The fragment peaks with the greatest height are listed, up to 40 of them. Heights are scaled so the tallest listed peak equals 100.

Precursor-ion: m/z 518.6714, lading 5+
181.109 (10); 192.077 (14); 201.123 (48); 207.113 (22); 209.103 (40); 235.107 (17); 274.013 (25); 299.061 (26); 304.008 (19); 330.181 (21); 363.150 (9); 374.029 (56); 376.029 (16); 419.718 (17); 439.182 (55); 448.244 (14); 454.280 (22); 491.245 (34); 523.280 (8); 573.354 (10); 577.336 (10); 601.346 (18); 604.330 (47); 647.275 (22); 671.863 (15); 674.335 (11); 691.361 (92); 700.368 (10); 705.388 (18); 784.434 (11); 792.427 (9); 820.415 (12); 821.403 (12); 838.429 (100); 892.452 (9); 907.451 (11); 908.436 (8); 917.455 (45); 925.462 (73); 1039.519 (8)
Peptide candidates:
- AHPPEDPRLSFPSIKPDTDQTLK: 90%
PTMs: none
Molecular formula: C115H181N31O37
Mass error: -1.1 ppm
Protein: Zinc finger protein ubi-d4 (Dpf2, Q61103)
Taxon: Mus musculus
Observed mass: 2588.321 Da
Order not shown by the fragments: A1-H2, P3-D6, P7-F11, P12-I14, D17-T18, D19-K23
Fragment ions: 604.33 [y5], 820.42 [y7], 917.46 [y8], 523.28 [y9^2], 671.86 [y12^2], 448.24 [y12^3], 209.10 [b2], 647.28 [b6], 181.11 [a2], 439.18 [int. PPED], 454.28 [int. PRLS], 601.35 [int. PRLSF]

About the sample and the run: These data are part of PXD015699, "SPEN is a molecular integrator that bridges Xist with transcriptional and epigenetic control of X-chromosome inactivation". Biological source: Mus musculus. Sample details: material: nuclear extract; extract: GFP-trap immunoprecipitate. Cleavage enzyme: trypsin. The peptide ions were fragmented by HCD; the mass spectrometer was Q Exactive HF-X.